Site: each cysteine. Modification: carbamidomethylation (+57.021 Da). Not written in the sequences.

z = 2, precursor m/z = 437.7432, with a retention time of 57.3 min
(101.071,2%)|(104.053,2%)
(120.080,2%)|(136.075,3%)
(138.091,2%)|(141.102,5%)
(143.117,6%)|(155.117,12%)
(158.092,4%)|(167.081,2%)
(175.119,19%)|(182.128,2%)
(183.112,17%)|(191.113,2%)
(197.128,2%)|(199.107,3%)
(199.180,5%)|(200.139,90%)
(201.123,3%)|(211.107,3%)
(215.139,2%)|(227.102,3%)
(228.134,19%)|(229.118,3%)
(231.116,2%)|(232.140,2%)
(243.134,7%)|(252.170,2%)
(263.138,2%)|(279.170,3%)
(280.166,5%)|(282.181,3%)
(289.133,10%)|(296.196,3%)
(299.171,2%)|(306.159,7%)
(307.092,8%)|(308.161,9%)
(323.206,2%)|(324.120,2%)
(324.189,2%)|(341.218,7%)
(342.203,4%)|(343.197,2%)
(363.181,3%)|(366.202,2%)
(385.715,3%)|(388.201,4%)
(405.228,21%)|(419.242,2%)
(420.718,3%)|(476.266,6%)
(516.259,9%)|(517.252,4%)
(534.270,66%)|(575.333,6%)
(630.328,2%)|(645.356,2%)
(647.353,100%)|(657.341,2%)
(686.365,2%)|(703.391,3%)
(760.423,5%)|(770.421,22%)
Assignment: NLIEVMR [confident]
Mods: none
Explained intensity: 69%
Cleavages seen: 5 of 6
Protein match: Sorting and assembly machinery component 50 homolog (SAMM50, Q9Y512)
Protein positions: 75-81
Species: Homo sapiens
Observed mass: 873.472 Da
Order taken from the database: N1-L2
Explained peaks:
(101.071,2%) none|(104.053,2%) imm(M)
(120.080,2%) none|(136.075,3%) none
(138.091,2%) none|(141.102,5%) none
(143.117,6%) none|(155.117,12%) none
(158.092,4%) y1-17|(167.081,2%) none
(175.119,19%) y1|(182.128,2%) none
(183.112,17%) none|(191.113,2%) none
(197.128,2%) none|(199.107,3%) none
(199.180,5%) none|(200.139,90%) a2
(201.123,3%) internal EV-28|(211.107,3%) b2-17
(215.139,2%) internal IE-28|(227.102,3%) none
(228.134,19%) b2|(229.118,3%) internal EV
(231.116,2%) internal VM|(232.140,2%) none
(243.134,7%) internal IE|(252.170,2%) none
(263.138,2%) none|(279.170,3%) none
(280.166,5%) none|(282.181,3%) none
(289.133,10%) y2-17|(296.196,3%) none
(299.171,2%) none|(306.159,7%) y2
(307.092,8%) none|(308.161,9%) none
(323.206,2%) b3-18|(324.120,2%) none
(324.189,2%) b3-17|(341.218,7%) b3
(342.203,4%) internal IEV|(343.197,2%) none
(363.181,3%) none|(366.202,2%) none
(385.715,3%) none|(388.201,4%) y3-17
(405.228,21%) y3|(419.242,2%) none
(420.718,3%) none|(476.266,6%) none
(516.259,9%) y4-18|(517.252,4%) none
(534.270,66%) y4|(575.333,6%) none
(630.328,2%) y5-17|(645.356,2%) none
(647.353,100%) y5|(657.341,2%) none
(686.365,2%) none|(703.391,3%) none
(760.423,5%) none|(770.421,22%) none

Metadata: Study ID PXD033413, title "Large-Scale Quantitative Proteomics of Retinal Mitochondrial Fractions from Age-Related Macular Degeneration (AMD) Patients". The sample was obtained from Homo sapiens. Proteolysis: trypsin. The measurements were made on Orbitrap Fusion Lumos.